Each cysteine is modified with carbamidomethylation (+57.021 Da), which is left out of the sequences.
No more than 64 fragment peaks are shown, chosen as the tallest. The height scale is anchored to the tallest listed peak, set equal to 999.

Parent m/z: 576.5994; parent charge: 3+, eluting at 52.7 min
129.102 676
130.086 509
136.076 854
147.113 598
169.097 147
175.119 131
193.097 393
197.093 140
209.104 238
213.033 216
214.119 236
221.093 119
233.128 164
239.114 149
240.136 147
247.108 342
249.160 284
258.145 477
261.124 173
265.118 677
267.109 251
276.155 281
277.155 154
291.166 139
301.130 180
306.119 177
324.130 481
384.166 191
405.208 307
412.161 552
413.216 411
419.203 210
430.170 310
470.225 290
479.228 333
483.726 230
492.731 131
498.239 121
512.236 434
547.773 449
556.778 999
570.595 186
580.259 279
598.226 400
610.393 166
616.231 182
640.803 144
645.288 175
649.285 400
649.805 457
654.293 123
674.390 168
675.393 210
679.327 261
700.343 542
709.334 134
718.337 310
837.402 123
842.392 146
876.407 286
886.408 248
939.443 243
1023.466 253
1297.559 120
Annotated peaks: 129.102 y1-18, 130.086 y1-17, 136.076 Imm-Y, 147.113 y1, 209.104 internal HA, 239.114 internal HE-28, 258.145 y2-18, 265.118 a2, 267.109 internal HE, 276.155 y2, 301.130 internal YH, 324.130 internal HAD, 412.161 b3-18, 413.216 y3, 430.170 b3, 479.228 y11(3+), 547.773 y8-18(2+), 556.778 y8(2+), 570.595 precursor-18(3+), 598.226 b5-18, 616.231 b5, 640.803 y10-18(2+), 649.285 b10-18(2+), 649.805 y10(2+), 709.334 y11-18(2+), 718.337 y11(2+), 1297.559 b10-18
ID: EYHADIREWDHEK (99%)
Modifications: none; Theoretical neutral mass: 1726.7699 Da; Intensity explained: 57%; Cleavages seen: 6 of 12; Protein: ATP synthase F(0) complex subunit e, mitochondrial (CELE_R04F11.2, Q21732); Protein positions: 48-60; Protein's organism: Caenorhabditis elegans; Neutral mass: 1726.776 Da; Order taken from the database: E1-Y2, A4-D5, I6-D10

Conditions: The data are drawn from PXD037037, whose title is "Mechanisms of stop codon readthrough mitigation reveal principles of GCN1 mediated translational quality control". The study's record names Caenorhabditis elegans and Homo sapiens. Proteolysis was carried out with trypsin. Peptides were fragmented with HCD and the spectra were recorded on Q Exactive HF.